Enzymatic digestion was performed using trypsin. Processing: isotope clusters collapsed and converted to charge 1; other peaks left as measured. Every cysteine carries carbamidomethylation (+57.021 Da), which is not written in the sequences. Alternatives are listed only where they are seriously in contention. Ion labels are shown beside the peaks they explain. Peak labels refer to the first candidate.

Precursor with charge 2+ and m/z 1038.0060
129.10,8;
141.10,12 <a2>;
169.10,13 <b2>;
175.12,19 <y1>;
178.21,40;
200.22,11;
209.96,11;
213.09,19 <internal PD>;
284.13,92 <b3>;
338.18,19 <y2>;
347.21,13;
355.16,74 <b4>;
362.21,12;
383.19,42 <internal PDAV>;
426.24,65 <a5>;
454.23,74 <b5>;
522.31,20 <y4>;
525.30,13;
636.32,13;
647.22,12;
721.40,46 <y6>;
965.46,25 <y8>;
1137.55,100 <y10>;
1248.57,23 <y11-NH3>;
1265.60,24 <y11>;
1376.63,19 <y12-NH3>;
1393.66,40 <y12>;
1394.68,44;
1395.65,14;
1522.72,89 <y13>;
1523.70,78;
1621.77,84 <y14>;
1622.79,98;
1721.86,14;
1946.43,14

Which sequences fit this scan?
APDAVVEQQTAEDQAALYR
Certainty: 99%
Other possibilities: nothing close

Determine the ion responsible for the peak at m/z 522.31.
The m/z 522.31 peak is y4, meaning the last 4 residues (ALYR), charge 1+.

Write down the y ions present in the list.
y1, y2, y4, y6, y8, y10, y11, y12, y13 and y14.